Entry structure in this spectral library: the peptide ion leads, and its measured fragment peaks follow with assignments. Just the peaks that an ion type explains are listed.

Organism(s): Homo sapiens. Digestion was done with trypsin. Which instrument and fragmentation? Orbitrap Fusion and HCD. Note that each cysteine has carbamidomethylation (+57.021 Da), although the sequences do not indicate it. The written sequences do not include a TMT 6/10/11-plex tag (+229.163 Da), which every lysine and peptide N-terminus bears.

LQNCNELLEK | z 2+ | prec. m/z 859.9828
[230.170, 100.0] (tag ion)
[315.259, 19.3] (a1)
[343.254, 36.8] (b1)
[376.275, 64.7] (y1)
[471.313, 21.5] (b2)
[505.318, 33.7] (y2)
[585.354, 13.5] (b3)
[618.402, 24.1] (y3)
[731.487, 22.9] (y4)
[850.971, 21.8] (prec-H2O²⁺)
[851.469, 87.3] (prec-NH3²⁺)
[974.571, 14.3] (y6)
[988.473, 36.0] (b6)
[1101.557, 28.5] (b7)
[1134.601, 14.6] (y7)
[1214.639, 27.5] (b8)
[1248.643, 25.7] (y8)
[1343.682, 31.0] (b9)
[1376.701, 32.8] (y9)
Assignment confidence: confident, 99%

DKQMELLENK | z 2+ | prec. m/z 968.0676
[230.170, 92.0] (tag ion)
[376.275, 25.6] (y1)
[490.318, 45.3] (y2)
[619.361, 22.8] (y3)
[702.454, 14.7] (b2)
[732.447, 20.6] (y4)
[795.969, 100.0] (y9²⁺)
[830.515, 13.6] (b3)
[845.533, 18.9] (y5)
[959.061, 23.7] (prec-H2O²⁺)
[959.556, 65.9] (prec-NH3²⁺)
[961.556, 13.6] (b4)
[1090.598, 31.1] (b5)
[1105.611, 13.0] (y7)
[1203.679, 23.5] (b6)
[1316.765, 24.6] (b7)
[1445.809, 29.9] (b8)
[1559.848, 15.3] (b9)
[1560.845, 23.0] (b9 isotope)
Assignment confidence: confident, 99%

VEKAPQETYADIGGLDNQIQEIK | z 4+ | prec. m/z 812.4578
[230.170, 28.4] (tag ion)
[343.162, 7.7] (int LDN)
[364.728, 9.7] (y4-H2O²⁺)
[376.276, 65.9] (y1)
[489.360, 42.3] (y2)
[618.403, 32.7] (y3)
[620.870, 9.2] (b7²⁺)
[671.393, 17.5] (b8²⁺)
[728.451, 9.2] (y4-H2O)
[729.437, 15.3] (y4-NH3)
[746.462, 73.4] (y4)
[752.926, 13.3] (b9²⁺)
[788.443, 20.1] (b10²⁺)
[845.957, 100.0] (b11²⁺)
[859.546, 22.4] (y5)
[886.580, 6.8] (b4)
[902.500, 36.1] (b12²⁺)
[931.010, 24.7] (b13²⁺)
[959.521, 45.9] (b14²⁺)
[1016.067, 7.9] (b15²⁺)
[1073.575, 18.1] (b16²⁺)
[1130.599, 10.0] (b17²⁺)
[1194.626, 6.7] (b18²⁺)
[1195.126, 11.2] (b18²⁺ isotope)
Assignment confidence: probable, 90%

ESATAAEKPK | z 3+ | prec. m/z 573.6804
[230.170, 86.4] (tag ion)
[331.218, 9.8] (a1)
[359.213, 28.9] (b1)
[376.276, 13.9] (y1)
[415.797, 42.5] (y3²⁺)
[446.244, 12.5] (b2)
[473.329, 100.0] (y2)
[480.319, 9.7] (y4²⁺)
[515.836, 14.0] (y5²⁺)
[517.281, 12.1] (b3)
[551.357, 12.1] (y6²⁺)
[567.678, 30.5] (prec-H2O³⁺)
[601.881, 18.2] (y7²⁺)
[618.330, 15.0] (b4)
[623.856, 90.9] (b8²⁺)
[637.398, 12.0] (y8²⁺)
[680.915, 54.4] (y9²⁺)
[689.366, 20.4] (b5)
[760.400, 17.8] (b6)
[889.447, 34.9] (b7)
[1030.668, 9.8] (y5)
Assignment confidence: confident, 99%

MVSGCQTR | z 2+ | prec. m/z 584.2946
[133.043, 20.0] (Imm-C(cam))
[158.092, 28.9] (y1-NH3)
[175.119, 78.8] (y1)
[230.170, 95.0] (tag ion)
[259.140, 31.7] (y2-NH3)
[333.215, 29.1] (a1)
[361.210, 74.2] (b1)
[460.279, 45.6] (b2)
[547.312, 29.7] (b3)
[575.288, 38.5] (prec-H2O²⁺)
[604.333, 47.3] (b4)
[708.310, 76.7] (y6)
[736.368, 35.8] (a5)
[764.364, 70.7] (b5)
[807.379, 100.0] (y7)
[864.430, 19.2] (a6)
[892.421, 53.7] (b6)
[993.467, 30.3] (b7)
Assignment confidence: confident, 99%

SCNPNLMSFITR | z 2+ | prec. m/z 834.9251
[120.081, 19.6] (Imm-F)
[175.119, 34.6] (y1)
[230.170, 100.0] (tag ion)
[317.202, 19.2] (b1)
[477.233, 12.9] (b2)
[563.281, 13.8] (a3)
[591.275, 36.6] (b3)
[802.372, 20.2] (b5)
[825.910, 19.0] (prec-H2O²⁺)
[826.417, 25.5] (prec-NH3²⁺)
[915.455, 22.7] (b6)
[1046.495, 19.1] (b7)
[1078.569, 48.4] (y9)
[1192.618, 15.5] (y10)
[1280.597, 11.8] (b9)
[1352.643, 12.9] (y11)
[1494.728, 12.0] (b11)
[1495.728, 14.0] (b11 isotope)
Assignment confidence: confident, 99%